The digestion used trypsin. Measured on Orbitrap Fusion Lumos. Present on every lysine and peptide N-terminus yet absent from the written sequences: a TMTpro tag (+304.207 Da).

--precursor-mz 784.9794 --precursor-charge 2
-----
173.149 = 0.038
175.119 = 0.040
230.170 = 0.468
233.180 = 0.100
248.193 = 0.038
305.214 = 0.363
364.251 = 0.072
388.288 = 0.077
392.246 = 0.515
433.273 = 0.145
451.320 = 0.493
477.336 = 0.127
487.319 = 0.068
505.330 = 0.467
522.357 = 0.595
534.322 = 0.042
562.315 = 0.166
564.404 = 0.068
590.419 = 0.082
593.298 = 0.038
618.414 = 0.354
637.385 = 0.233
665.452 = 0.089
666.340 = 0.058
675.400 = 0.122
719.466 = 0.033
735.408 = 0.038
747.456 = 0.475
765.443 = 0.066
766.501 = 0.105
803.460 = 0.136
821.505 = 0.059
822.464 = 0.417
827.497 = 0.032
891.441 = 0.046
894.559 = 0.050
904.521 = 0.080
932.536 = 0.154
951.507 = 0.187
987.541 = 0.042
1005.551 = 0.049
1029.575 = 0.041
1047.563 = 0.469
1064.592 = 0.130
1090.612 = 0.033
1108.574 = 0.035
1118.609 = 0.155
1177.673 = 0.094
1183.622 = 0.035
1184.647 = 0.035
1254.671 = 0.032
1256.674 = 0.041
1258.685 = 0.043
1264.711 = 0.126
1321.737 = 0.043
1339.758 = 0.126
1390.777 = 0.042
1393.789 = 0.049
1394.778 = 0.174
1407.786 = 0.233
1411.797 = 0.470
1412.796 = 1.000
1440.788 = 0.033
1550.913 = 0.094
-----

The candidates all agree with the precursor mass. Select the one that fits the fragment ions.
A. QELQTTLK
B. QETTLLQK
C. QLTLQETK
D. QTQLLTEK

A, sequence QELQTTLK.

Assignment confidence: very strong
Peaks accounted for: 305.21 -> tag ion | 433.27 -> b1 | 451.32 -> y1 | 534.32 -> a2 | 562.32 -> b2 | 564.40 -> y2 | 665.45 -> y3 | 675.40 -> b3 | 766.50 -> y4 | 803.46 -> b4 | 894.56 -> y5 | 987.54 -> b6-H2O | 1005.55 -> b6